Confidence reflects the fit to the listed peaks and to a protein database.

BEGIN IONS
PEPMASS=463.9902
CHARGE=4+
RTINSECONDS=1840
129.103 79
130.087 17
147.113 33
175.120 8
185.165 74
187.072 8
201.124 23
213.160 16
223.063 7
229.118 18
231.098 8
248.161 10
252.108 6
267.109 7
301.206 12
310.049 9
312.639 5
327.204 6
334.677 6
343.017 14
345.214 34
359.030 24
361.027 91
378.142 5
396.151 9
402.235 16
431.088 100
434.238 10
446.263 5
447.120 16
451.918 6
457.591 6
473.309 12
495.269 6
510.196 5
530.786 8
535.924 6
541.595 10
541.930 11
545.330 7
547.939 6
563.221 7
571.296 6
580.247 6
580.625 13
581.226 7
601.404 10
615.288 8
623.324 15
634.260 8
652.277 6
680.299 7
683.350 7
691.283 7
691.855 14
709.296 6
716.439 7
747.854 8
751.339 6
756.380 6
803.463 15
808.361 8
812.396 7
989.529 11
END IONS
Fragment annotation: 147.11 (y1 +K) | 248.16 (y2 +T) | 345.21 (y3 +P) | 473.31 (y4 +K) | 601.40 (y5 +K) | 301.21 (y5(2+)) | 803.46 (y7 +SD) | 402.24 (y7(2+)) | 989.53 (y9 +GE) | 495.27 (y9(2+)) | 530.79 (y10(2+) +A) | 623.32 (y12(2+) +NA) | 691.86 (y13(2+) +H) | 756.38 (y14(2+) +E) | 580.63 (y16(3+) +VE) | 213.16 (b2 +IV) | 129.10 (y1-H2O) | 130.09 (y1-NH3) | 327.20 (y3-H2O) | 185.17 (a2) | 378.14 (int EEH-H2O) | 396.15 (int EEH) | 510.20 (int EEHN)
Proposed peptides:
1. IVEEHNAAGESDKKPTK (confident, 99%)
Error: -0.5 ppm
Matched intensity: 45%
Cleavages seen: 13 of 16
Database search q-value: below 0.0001
Order taken from the database: N6-A7, G9-E10, S11-D12

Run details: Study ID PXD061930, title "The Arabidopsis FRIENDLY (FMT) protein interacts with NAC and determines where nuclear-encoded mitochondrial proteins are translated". Taxonomy: Arabidopsis thaliana. Conditions of this sample: material: seedlings; time: 8 days growth, 6 h biotin labelling; medium: liquid medium; extract: streptavidin-purified biotinylated proteins, on-bead trypsin digest. Proteins were digested with trypsin. Analysis was carried out on Q Exactive Plus.